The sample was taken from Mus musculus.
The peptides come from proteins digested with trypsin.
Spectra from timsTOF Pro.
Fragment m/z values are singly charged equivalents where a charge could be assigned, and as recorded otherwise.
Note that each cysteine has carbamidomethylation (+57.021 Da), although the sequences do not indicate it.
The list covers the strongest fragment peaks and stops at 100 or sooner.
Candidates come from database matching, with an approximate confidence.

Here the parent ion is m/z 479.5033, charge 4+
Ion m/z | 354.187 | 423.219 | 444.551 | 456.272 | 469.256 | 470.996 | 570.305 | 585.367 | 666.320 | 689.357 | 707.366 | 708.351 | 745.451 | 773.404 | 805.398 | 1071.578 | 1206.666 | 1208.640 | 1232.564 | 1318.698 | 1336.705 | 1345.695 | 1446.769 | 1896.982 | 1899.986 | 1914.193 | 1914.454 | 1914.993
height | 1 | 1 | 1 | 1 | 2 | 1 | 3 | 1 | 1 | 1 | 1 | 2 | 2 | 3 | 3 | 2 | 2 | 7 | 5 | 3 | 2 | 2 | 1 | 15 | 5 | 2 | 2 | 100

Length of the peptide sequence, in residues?
14 residues in total.

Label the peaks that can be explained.
354.187 y5(2+); 444.551 y10(3+); 456.272 b3; 469.256 y3; 570.305 y4; 666.320 y10(2+); 689.357 y5-18; 707.366 y5; 1071.578 b8; 1208.640 b9; 1232.564 y9; 1345.695 b10; 1914.993 precursor

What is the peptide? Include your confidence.
RLWKVCVEHHTFFR, confident, 99%

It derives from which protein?
Band 4.1-like protein 3 (Epb41l3, Q9WV92), residues 383 to 396; it is shared, with other genes numbering 1.

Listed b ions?
b3, b8, b9 and b10.

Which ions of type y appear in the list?
y3, y4, y5, y9 and y10.